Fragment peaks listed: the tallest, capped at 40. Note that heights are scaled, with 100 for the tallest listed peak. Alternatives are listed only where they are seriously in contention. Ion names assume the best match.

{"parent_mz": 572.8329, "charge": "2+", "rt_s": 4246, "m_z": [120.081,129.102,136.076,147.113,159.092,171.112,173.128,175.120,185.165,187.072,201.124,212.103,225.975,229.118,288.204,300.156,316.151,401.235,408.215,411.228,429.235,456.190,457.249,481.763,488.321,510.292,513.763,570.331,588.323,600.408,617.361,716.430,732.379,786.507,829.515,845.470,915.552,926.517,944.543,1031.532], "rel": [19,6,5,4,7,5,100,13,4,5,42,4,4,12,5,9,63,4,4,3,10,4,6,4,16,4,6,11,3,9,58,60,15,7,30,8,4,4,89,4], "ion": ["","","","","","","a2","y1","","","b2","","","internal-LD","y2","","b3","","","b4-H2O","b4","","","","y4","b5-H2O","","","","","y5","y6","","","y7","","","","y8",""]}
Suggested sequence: SLDLVESLLR (prob. 99%)
Modified residues: none | Precursor error: +1.1 ppm | Matched intensity: 75% | Precursor neutral mass: 1143.651 Da

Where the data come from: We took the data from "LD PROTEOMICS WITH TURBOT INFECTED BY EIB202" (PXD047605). organism=Scophthalmus maximus. Sample conditions: material: liver lipid droplets; time: 48 hours post-injection; treatment: PBS injection (control). The proteins were cleaved with trypsin. Instrument: Q Exactive HF (fragmentation by HCD).